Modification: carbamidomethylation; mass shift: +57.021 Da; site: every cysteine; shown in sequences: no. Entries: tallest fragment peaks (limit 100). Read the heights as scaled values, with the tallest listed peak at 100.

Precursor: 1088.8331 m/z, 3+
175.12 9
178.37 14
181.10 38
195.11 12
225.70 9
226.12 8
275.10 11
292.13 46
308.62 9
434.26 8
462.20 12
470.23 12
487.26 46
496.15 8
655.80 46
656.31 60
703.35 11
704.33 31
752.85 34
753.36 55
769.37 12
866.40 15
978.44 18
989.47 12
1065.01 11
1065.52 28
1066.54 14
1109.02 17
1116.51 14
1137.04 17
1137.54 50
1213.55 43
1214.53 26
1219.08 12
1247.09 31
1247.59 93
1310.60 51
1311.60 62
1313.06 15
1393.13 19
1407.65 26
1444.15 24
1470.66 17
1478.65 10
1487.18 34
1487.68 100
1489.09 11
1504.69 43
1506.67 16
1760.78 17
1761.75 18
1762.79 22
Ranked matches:
  YQSTYEGYGSPIREEPPPPYSYSEPQSR [near certain, 99%]
Modifications: none; Formula: C146H206N36O50; Bond coverage: 16 of 27; Neutral mass: 3263.477 Da; Residues whose order the peaks leave open: Y1-Q2, S3-T4, G7-Y8, G9-S10, P11-R13, Y20-S21, S23-E24, P25-S27
Assigned peaks: y_13-NH3 1487.68, y_23++ 1311.60, y_11++ iso1 656.31, y_13++ iso1 753.36, y_11 1310.60, y_4 487.26, b_2 292.13, y_11++ 655.80, y_13 1504.69, y_10 1213.55, y_13++ 752.85, y_26++ 1487.18, y_22++ 1247.09, y_12++ 704.33, y_18++ iso1 1065.52, y_12 1407.65, y_15 1762.79, y_24++ 1393.13, b_15 1760.78, y_20++ 1137.04, y_7 866.40, y_9 1116.51, b_4-H2O 462.20, int PP 195.11, y_4-NH3 470.23, b_2-NH3 275.10, y_6 703.35, y_18++ 1065.01, y_26-NH3++ 1478.65, y_1 175.12, int PQ 226.12

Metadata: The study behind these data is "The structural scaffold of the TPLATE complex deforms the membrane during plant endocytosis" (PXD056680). Sample source (organism): Arabidopsis thaliana. The digest was prepared with trypsin.